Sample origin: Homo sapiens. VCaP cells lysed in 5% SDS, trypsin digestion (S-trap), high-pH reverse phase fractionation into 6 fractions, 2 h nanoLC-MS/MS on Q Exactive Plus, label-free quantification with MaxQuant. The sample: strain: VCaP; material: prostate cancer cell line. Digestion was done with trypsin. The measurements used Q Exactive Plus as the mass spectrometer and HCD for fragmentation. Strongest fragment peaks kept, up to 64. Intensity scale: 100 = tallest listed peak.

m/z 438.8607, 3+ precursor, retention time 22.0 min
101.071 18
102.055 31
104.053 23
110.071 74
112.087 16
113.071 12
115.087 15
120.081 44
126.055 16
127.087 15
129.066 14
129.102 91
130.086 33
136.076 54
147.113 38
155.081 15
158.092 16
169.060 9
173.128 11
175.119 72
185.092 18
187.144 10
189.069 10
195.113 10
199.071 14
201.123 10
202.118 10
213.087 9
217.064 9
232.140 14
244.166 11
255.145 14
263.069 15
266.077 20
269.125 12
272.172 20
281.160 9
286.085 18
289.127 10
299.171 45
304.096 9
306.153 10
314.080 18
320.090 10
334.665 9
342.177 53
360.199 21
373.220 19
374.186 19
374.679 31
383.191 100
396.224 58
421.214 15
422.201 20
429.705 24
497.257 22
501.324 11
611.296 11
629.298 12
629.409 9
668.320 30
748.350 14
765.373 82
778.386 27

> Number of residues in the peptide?
It contains 12 residues.

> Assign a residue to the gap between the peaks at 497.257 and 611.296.
They sit 114.039 apart, and that matches asparagine (N) (residue mass 114.043).

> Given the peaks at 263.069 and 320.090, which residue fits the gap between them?
Subtraction gives 57.021, which matches the residue mass of glycine (G) (57.021).

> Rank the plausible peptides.
M[Oxidation]DGMVPGNHQGR - 0.90 or MDGM[Oxidation]VPGNHQGR - 0.05
Positional isomers that this scan does not fully resolve.

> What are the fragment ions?
Q immonium (101.07), M immonium (104.05), H immonium (110.07), R-NH3 immonium (112.09), y1-NH3 (158.09), y1 (175.12), b2-CH4SO (199.07), y2 (232.14), b2 (263.07), internal PGN (269.13), internal DGM (304.10), y5++ (306.15), b3 (320.09), y6++ (334.67), y3 (360.20), y7-NH3++ (374.68), y7++ (383.19), y4 (497.26), y5 (611.30), y6 (668.32), y7-NH3 (748.35), y7 (765.37)

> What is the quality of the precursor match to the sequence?
Compared with the calculated m/z (438.8608), the error amounts to -0.2 ppm.

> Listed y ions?
y1, y2, y3, y4, y5, y6 and y7.

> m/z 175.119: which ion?
Ion y1 is the peak at m/z 175.119: the last residue (R), charge 1+.